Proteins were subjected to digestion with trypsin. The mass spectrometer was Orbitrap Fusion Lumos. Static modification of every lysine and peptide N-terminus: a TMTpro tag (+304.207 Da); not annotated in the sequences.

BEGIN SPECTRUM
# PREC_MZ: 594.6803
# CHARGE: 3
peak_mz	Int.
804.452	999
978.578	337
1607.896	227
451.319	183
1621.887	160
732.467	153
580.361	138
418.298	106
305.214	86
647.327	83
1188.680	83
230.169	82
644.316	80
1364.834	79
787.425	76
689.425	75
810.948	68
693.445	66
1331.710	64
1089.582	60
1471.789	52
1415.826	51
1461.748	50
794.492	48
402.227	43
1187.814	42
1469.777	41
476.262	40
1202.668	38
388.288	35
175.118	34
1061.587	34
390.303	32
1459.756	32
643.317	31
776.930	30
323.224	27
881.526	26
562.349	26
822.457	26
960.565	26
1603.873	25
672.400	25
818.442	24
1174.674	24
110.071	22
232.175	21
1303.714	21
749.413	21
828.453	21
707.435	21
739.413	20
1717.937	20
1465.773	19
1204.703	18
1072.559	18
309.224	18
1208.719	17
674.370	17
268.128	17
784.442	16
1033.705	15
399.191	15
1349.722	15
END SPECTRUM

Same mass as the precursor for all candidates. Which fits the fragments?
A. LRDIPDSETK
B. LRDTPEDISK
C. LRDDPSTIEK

Final answer: C, LRDDPSTIEK. Matching b and y ions: 4 for A, 4 for B and 12 for C.

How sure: very high, 99%
Matched peaks: 451.319 = y1; 580.361 = y2; 693.445 = y3; 794.492 = y4; 881.526 = y5; 978.578 = y6; 418.298 = b1; 689.425 = b3; 804.452 = b4; 1089.582 = b7; 1202.668 = b8; 1331.710 = b9; 562.349 = y2-H2O; 960.565 = y6-H2O; 672.400 = b3-NH3; 787.425 = b4-NH3; 1072.559 = b7-NH3; 390.303 = a1; 1061.587 = a7; 1174.674 = a8; 1303.714 = a9; 305.214 = whole tag